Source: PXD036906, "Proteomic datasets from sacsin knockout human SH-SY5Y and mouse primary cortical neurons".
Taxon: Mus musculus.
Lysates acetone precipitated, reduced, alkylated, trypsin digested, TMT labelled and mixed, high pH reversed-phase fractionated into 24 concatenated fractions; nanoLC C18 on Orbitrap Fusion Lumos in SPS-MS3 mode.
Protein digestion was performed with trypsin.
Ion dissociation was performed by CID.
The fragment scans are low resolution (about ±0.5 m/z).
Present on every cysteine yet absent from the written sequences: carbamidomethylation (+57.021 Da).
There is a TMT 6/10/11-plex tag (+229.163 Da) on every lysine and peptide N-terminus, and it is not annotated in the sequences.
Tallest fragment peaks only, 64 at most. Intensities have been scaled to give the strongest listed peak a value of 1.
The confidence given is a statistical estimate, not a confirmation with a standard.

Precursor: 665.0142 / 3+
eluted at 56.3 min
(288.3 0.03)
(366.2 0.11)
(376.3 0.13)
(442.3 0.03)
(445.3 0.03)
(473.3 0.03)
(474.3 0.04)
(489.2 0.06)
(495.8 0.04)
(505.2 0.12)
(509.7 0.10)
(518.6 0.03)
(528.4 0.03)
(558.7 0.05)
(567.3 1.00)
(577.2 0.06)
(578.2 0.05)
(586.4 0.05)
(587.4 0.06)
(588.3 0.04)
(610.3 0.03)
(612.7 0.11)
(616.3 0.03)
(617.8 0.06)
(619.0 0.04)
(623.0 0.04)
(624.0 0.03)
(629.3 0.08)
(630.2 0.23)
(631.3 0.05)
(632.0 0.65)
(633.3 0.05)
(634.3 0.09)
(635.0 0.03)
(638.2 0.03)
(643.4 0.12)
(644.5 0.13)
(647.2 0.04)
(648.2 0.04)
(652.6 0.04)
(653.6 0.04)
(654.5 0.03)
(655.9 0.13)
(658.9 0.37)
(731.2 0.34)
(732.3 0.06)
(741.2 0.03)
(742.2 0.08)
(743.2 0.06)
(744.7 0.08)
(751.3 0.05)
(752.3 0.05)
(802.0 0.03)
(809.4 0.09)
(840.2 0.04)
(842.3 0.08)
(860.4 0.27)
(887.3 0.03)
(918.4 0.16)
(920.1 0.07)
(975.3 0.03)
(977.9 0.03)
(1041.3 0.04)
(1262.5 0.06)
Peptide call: REFLNEDEPEEK [0.99]
Molecular formula: C81[13C]8H139N19[15N]2O30; Precursor mass error: +0.1 ppm; Protein: Cyclin-dependent kinase 19 (Cdk19, Q8BWD8); Location: 356-367; Taxon: Mus musculus
Peak identities: y1 +K at 376.3; y2 +E at 505.2; y3 +E at 634.3; y4 +P at 731.2; y4++ at 366.2; y5 +E at 860.4; b5++ at 445.3; b6++ +E at 509.7; b7++ +D at 567.3; b8 +E at 1262.5; b8++ at 632.0; b10++ +PE at 744.7; b11++ +E at 809.4; y3-H2O at 616.3; p-H2O+++ at 658.9; y4 isotope at 732.3